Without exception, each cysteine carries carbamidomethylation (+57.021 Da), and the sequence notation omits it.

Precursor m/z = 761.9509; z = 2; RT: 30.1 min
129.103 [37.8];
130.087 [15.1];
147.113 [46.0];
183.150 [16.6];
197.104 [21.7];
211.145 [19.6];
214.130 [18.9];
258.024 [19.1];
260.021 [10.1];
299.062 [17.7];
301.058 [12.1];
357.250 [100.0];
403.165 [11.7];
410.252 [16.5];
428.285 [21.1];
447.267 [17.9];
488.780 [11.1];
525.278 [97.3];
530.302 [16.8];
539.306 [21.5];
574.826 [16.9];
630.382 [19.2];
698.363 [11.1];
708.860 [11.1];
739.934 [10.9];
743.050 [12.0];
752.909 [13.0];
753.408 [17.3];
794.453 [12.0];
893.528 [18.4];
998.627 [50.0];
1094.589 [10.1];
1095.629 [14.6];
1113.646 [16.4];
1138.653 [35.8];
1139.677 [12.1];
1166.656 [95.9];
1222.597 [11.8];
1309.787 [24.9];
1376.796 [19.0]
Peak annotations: 147.11 y1; 357.25 y3; 428.29 y4; 630.38 y6; 998.63 y10; 1113.65 y11; 1309.79 y13; 214.13 b2; 410.25 b4; 525.28 b5; 794.45 b8; 893.53 b9; 447.27 b9++; 1095.63 b11; 1166.66 b12; 1376.80 b14; 129.10 y1-H2O; 130.09 y1-NH3; 197.10 b2-NH3; 488.78 b10-H2O++; 539.31 b11-H2O++; 574.83 b12-H2O++; 183.15 int(PI-CO); 211.15 int(PI)
Match: GRPVDGVLVTTAPIK
Match probability: 0.99
Mods: none | Elemental formula: C68H119N19O20 | Matched intensity: 76% | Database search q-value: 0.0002

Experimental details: Digestion enzyme: trypsin. The spectra come from LTQ Orbitrap Elite, and fragmentation was by HCD.